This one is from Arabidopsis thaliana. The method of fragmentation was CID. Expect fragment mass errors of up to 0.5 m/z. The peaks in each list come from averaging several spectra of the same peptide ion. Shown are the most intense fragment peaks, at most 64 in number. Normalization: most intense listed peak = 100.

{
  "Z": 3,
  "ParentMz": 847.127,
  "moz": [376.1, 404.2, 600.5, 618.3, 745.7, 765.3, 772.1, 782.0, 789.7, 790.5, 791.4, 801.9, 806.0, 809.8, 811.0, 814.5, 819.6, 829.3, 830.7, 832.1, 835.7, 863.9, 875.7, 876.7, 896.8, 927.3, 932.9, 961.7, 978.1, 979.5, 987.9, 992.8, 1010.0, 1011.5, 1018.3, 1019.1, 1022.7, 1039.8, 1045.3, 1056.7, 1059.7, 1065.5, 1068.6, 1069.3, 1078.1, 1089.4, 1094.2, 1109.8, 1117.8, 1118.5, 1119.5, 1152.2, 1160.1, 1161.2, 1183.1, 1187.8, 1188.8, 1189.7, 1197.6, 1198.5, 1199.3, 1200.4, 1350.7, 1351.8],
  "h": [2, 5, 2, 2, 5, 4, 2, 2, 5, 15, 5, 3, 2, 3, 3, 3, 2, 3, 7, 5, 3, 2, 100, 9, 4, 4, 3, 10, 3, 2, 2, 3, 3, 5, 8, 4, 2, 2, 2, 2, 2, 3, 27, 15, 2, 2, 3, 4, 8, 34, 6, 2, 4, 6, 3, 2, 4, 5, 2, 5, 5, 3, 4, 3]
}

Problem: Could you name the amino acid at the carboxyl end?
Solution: Arginine, symbol R.

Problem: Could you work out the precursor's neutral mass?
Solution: Take the m/z, subtract 1.00728, multiply what remains by 3, and you get 2538.359 Da.

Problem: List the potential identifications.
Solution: [iTRAQ8plex]-VTLGDSGVRPLEVFMC[Carbamidomethyl]SIVR (near certain)

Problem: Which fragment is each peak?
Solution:
404.2: b1
600.5: b3-H2O
765.3: y6
790.5: b5
791.4: b5 13C
814.5: b13++
832.1: y14++
875.7: y15++
932.9: y16++
961.7: y17++
1011.5: y8
1018.3: y18++
1189.7: b9
1350.7: y11
1351.8: y11 13C

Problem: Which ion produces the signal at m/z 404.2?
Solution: The identity of the m/z 404.2 peak is b1: the first residue (V), charge 1+.